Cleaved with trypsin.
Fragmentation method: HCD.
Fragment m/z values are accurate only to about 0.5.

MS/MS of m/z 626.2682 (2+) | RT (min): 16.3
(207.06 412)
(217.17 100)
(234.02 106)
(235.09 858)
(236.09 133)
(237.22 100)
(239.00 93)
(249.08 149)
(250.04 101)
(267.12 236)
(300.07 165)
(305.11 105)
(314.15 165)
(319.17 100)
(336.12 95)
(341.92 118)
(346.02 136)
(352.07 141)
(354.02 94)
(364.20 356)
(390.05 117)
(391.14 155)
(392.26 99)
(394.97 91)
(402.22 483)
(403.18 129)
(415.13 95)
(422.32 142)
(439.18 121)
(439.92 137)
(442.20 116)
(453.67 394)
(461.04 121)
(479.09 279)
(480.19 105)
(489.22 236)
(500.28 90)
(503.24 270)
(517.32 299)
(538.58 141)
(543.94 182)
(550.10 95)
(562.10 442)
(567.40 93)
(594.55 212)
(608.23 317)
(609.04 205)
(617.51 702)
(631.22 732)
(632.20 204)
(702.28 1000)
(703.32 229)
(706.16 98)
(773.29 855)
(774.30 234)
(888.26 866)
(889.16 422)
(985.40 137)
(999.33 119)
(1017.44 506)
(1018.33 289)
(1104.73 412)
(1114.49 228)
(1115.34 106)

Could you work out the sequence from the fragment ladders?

The precursor at m/z 626.2682 with charge 2+ has a neutral mass of 1250.522 Da.

y ions read from the C-terminal end; the starting point is water plus a proton (19.018):
y? 402.22: +383.20 = a gap, not read here
y? 517.32: +115.10 = D
y? 631.22: +113.90 = N
y? 702.28: +71.06 = A
y? 773.29: +71.01 = A
y? 888.26: +114.97 = D
y? 1017.44: +129.18 = E
y? 1104.73: +87.29 = S
Final y -> MH+: 146.80 = maybe F, or M(+15.99)

b series, N-terminal residue first, counted from a proton (1.007):
b2 235.09: +234.08 = maybe A + Y, or F + S, or H + P, or M(+15.99) + S; order not shown
b3 364.20: +129.11 = E
b4 479.09: +114.89 = D
b5 550.10: +71.01 = A

Combined: [gap 146.80]SEDAAND[gap 383.20]. These steps give only the mass of each gap.

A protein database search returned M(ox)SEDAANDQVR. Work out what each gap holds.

146.80 = M(ox) (calculated 147.035)
383.20 = QVR (calculated 383.228)
Peptide mass: 1250.520 Da (calculated).

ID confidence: 0.99
Fragment ions: 402.22 y3, 517.32 y4, 631.22 y5, 702.28 y6, 773.29 y7, 888.26 y8, 1017.44 y9, 1104.73 y10, 235.09 b2, 364.20 b3, 479.09 b4, 550.10 b5, 217.17 b2-H2O, 346.02 b3-H2O, 461.04 b4-H2O, 207.06 a2, 336.12 a3, 500.28 y4-NH3 or y9-H2O++, 617.51 p-H2O++, 403.18 y3 iso1, 480.19 b4 iso1, 632.20 y5 iso1, 703.32 y6 iso1, 774.30 y7 iso1, 889.16 y8 iso1, 1018.33 y9 iso1